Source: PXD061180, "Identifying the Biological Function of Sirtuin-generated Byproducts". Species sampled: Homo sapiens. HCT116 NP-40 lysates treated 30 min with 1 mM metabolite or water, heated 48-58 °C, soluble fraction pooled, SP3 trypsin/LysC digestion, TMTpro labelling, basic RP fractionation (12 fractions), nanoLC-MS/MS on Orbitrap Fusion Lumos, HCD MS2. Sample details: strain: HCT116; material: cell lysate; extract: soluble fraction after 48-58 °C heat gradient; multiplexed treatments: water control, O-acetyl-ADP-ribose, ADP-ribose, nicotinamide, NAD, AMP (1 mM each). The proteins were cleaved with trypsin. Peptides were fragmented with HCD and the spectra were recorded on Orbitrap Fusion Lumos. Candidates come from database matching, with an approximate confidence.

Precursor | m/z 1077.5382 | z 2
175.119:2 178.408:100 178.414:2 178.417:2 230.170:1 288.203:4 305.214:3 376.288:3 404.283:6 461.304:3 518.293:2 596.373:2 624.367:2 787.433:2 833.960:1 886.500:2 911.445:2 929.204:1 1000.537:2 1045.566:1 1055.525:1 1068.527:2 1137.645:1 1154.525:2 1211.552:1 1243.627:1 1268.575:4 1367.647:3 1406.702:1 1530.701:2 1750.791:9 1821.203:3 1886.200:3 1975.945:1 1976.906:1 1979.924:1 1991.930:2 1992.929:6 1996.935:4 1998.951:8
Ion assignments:
- 175.119: y1
- 288.203: y2
- 518.293: y4
- 911.445: y7
- 1154.525: y9
- 1268.575: y10
- 1367.647: y11
- 1530.701: y12
- 1750.791: y14
- 404.283: b1
- 461.304: b2
- 624.367: b3
- 787.433: b4
- 886.500: b5
- 1000.537: b6
- 1243.627: b8
- 1406.702: b9
- 376.288: a1
- 596.373: a3
- 1068.527: p-H2O(2+)
- 305.214: cleaved tag
Putative peptide: [TMTpro]-VGYYVNNEYTETELR
Assignment confidence: very strong
Also possible: n/a
Mods: a TMTpro tag on the N-terminus | Molecular formula: C90[13C]7H145N21[15N]2O32 | Theoretical neutral mass: 2153.0602 Da | Mass error: +0.8 ppm | Bond coverage: 11 of 14 | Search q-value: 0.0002 | From protein: Histone chaperone ASF1A (ASF1A, Q9Y294) | Residues: 109-123